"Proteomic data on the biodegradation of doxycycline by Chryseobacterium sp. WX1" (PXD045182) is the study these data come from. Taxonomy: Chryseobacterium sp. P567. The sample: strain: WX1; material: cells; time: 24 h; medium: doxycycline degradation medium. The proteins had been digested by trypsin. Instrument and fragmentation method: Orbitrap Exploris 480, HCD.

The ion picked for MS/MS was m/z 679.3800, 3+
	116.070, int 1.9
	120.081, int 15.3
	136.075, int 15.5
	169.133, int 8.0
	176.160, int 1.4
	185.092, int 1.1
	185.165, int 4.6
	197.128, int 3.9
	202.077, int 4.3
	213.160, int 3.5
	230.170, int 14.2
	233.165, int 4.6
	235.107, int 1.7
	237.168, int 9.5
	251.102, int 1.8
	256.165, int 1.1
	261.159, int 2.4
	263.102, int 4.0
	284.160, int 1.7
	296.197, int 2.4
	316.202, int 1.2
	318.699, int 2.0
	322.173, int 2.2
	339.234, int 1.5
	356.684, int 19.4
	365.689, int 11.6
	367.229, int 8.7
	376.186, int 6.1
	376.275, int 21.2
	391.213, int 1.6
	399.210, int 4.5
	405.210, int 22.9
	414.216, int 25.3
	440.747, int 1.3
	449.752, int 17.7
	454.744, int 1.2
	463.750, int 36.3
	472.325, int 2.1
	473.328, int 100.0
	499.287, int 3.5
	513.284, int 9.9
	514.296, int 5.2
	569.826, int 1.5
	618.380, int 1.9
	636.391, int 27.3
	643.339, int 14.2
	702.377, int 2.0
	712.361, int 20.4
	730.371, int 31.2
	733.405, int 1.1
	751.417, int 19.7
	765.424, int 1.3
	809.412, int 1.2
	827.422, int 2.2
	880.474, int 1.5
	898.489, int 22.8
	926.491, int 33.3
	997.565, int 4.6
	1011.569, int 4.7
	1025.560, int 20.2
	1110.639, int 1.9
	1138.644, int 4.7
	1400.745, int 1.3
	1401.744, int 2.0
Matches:
  [TMT6plex]-HFESPVVLFDYPK[TMT6plex]	99%
Modifications: a TMT 6/10/11-plex tag on the N-terminus and a TMT 6/10/11-plex tag on K13
Bond coverage: 12 of 12
Stretches of unproven order: none
Identified fragments: y1 +K[TMT6plex] (376.275); y2 +P (473.328); y2 2+ (237.168); y3 +Y (636.391); y3 2+ (318.699); y4 +D (751.417); y5 +F (898.489); y6 +L (1011.569); y7 +V (1110.639); b1 +[TMT6plex]-H (367.229); b2 +F (514.296); b3 +E (643.339); b3 2+ (322.173); b4 +S (730.371); b4 2+ (365.689); b5 +P (827.422); b5 2+ (414.216); b6 +V (926.491); b6 2+ (463.750); b7 +V (1025.560); b7 2+ (513.284); b8 +L (1138.644); b8 2+ (569.826); b10 +FD (1400.745); y3-H2O (618.380); y4-H2O (733.405); y5-H2O (880.474); b4-H2O (712.361); b4-H2O 2+ (356.684); b5-H2O (809.412); b5-H2O 2+ (405.210); b6-H2O 2+ (454.744); a1 (339.234); a4 (702.377); a7 (997.565); int. PV-CO (169.133); int. SP (185.092); int. VL-CO (185.165); int. PV (197.128); int. VL (213.160); int. LF-CO (233.165); int. FD-CO (235.107); int. LF (261.159); int. FD (263.102); int. SPV (284.160); int. PVV (296.197); int. LFD (376.186); Imm-F (120.081); Imm-Y (136.075); tag ion (230.170); b10 isotope (1401.744)